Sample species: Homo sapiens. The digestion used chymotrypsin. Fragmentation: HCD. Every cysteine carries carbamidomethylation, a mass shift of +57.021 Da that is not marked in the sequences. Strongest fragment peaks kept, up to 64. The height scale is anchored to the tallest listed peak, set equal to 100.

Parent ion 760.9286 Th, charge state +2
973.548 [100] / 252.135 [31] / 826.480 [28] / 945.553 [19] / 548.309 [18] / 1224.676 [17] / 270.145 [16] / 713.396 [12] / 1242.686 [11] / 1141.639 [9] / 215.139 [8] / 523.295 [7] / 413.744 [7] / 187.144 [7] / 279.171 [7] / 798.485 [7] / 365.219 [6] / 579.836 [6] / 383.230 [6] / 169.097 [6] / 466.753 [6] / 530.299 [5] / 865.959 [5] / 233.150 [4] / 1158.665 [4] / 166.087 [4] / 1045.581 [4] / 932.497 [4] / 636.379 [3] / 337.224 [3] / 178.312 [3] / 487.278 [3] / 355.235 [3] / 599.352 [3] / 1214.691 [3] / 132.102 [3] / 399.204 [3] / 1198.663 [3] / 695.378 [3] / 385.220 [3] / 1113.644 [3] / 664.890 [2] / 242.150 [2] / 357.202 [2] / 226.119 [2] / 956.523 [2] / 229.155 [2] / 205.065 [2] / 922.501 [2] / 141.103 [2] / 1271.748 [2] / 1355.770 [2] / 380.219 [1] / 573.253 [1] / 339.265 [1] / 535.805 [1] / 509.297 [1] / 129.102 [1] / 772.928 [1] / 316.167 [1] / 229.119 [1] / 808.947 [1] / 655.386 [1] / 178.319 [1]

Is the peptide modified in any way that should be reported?
No modification to report.

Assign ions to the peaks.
{"y1 +F": 166.087, "y2 +L": 279.171, "y3 +T": 380.219, "y5 +PA": 548.309, "y6 +F": 695.378, "y8 +NL": 922.501, "b3 +RID": 385.220, "b5 +TI": 599.352, "b6 +N": 713.396, "b6^2": 357.202, "b7 +L": 826.480, "b7^2": 413.744, "b8 +F": 973.548, "b8^2": 487.278, "b9^2 +P": 535.805, "b10 +A": 1141.639, "b11 +T": 1242.686, "b12 +L": 1355.770, "y5-H2O": 530.299, "b8-NH3": 956.523, "b11-H2O": 1224.676, "a7": 798.485, "a8": 945.553, "a10": 1113.644, "a11": 1214.691, "internal-PA-CO": 141.103, "internal-PA": 169.097, "internal-TI-CO": 187.144, "internal-TI": 215.139, "internal-ID": 229.119, "internal-PAT-H2O": 252.135, "internal-PAT": 270.145, "internal-FPA": 316.167, "internal-PATL": 383.230}

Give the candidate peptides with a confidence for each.
1. RIDTINLFPATLF (0.99)

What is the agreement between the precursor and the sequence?
Computed m/z 760.9272, giving +1.8 ppm error.